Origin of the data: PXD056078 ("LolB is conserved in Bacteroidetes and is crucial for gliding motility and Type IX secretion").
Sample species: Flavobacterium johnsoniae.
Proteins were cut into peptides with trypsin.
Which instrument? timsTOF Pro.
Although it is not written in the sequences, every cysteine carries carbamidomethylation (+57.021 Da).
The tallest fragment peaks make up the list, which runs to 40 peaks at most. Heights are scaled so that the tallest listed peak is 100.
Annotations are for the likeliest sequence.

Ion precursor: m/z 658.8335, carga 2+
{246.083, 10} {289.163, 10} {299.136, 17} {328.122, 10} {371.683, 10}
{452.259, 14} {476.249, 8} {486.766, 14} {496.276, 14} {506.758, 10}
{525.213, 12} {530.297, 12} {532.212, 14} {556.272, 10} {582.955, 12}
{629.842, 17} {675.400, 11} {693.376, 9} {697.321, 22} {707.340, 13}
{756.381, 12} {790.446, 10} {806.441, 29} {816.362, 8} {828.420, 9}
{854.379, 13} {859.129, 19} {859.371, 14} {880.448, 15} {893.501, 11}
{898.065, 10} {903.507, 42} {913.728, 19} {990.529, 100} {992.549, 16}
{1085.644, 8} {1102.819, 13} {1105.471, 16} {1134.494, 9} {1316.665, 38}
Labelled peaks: y(2) +NR (289.16), y(4) +QL (530.30), y(5) +Y (693.38), y(6) +L (806.44), y(7) +P (903.51), y(7)²⁺ (452.26), y(8) +S (990.53), y(8)-H2O²⁺ (486.77), a(2) (299.14), precursor (1316.67)
Peptide: YYSPLYQLNR - secure
Modifications: none
Calculated mass: 1315.6561 Da
Precursor mass error: -2.8 ppm
Share of listed intensity explained: 43%
Bond coverage: 6 of 9
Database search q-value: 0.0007
Protein's organism: Flavobacterium johnsoniae